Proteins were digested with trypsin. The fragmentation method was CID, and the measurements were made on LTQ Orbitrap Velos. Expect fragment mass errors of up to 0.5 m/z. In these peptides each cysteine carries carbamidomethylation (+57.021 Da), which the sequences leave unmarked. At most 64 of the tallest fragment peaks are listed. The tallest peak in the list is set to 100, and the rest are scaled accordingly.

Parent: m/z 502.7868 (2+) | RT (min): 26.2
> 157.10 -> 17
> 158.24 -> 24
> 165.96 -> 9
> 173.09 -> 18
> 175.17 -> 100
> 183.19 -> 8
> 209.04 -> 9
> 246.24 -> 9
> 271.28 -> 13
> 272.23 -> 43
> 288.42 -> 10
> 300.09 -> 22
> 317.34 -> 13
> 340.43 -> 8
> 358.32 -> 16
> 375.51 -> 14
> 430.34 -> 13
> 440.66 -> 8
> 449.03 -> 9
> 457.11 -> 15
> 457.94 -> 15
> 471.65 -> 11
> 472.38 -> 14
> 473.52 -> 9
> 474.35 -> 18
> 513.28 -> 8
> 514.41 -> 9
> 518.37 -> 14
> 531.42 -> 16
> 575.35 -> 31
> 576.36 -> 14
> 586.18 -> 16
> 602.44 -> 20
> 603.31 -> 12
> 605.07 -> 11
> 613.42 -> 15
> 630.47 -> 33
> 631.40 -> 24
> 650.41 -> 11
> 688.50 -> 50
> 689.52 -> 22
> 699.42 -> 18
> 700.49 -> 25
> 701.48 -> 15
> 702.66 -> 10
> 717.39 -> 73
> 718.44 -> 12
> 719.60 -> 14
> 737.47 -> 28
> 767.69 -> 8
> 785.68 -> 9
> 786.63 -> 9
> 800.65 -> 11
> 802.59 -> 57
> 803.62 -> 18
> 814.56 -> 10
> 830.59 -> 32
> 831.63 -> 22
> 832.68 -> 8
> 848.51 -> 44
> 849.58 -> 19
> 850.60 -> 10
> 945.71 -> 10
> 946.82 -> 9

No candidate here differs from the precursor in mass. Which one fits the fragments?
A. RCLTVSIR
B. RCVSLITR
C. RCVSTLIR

Selected: A, RCLTVSIR. Matched ions (b and y): 13 for A, 5 for B and 7 for C.

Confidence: 0.99
Fragment assignments:
| m/z | ion |
|---|---|
| 175.17 | y1 |
| 288.42 | y5++ or y2 |
| 300.09 | b2-NH3 |
| 430.34 | b3 |
| 474.35 | y4 |
| 513.28 | b4-H2O |
| 531.42 | b4 |
| 575.35 | y5 |
| 576.36 | y5 M+1 |
| 630.47 | b5 |
| 688.50 | y6 |
| 689.52 | y6 M+1 |
| 699.42 | b6-H2O |
| 717.39 | b6 |
| 718.44 | b6 M+1 |
| 830.59 | b7 |
| 848.51 | y7 |
| 849.58 | y7 M+1 |